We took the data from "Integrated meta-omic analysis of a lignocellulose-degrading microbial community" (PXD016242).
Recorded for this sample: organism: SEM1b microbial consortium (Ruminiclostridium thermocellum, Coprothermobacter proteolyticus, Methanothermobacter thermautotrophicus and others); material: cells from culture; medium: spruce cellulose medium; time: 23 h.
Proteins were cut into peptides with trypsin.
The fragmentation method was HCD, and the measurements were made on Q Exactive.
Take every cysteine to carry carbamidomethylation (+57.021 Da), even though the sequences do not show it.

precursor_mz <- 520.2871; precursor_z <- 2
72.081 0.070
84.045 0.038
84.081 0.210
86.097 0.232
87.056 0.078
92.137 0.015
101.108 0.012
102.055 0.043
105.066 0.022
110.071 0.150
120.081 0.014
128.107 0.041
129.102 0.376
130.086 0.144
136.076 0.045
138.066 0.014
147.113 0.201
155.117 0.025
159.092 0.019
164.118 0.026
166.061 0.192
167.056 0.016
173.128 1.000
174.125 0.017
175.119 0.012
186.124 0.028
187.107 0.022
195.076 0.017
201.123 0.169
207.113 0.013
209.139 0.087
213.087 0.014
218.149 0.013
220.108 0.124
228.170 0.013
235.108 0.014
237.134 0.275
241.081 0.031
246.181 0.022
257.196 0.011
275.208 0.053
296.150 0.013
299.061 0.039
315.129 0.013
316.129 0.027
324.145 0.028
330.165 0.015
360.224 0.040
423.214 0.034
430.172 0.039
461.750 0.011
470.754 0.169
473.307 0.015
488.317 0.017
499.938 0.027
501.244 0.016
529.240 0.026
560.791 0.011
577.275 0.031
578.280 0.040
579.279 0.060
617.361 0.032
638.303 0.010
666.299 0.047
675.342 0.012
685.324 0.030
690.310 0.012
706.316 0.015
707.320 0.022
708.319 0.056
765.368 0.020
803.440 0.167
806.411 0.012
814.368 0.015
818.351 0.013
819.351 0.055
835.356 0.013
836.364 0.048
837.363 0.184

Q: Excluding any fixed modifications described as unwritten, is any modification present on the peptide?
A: Modifications to report: none.

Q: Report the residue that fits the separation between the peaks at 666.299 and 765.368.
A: A residue mass of 99.068, that of valine (V), matches the observed gap of 99.069.

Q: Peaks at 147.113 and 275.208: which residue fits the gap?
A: The gap comes to 128.095. The residue that fits is lysine (K), residue mass 128.095.

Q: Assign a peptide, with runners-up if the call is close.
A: VHWENVKK
Estimated confidence: secure, 99%

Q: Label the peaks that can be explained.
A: 72.081 Imm-V; 84.045 Imm-E-H2O; 84.081 Imm-K-NH3; 87.056 Imm-N; 101.108 Imm-K; 102.055 Imm-E; 110.071 Imm-H; 129.102 y1-H2O; 130.086 y1-NH3; 147.113 y1; 159.092 Imm-W; 209.139 a2; 237.134 b2; 257.196 y2-H2O; 275.208 y2; 423.214 b3; 430.172 internal WEN; 461.750 y7-H2O²⁺; 470.754 y7²⁺; 488.317 y4; 529.240 internal WENV; 617.361 y5; 638.303 a5; 666.299 b5; 765.368 b6; 803.440 y6

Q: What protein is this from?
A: Uncharacterized conserved protein UCP033563 (Cthe_3196, A3DKB2, Acetivibrio thermocellus), residues 255 to 262.

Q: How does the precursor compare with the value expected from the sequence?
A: Theoretical m/z 520.2878; mass error -1.4 ppm.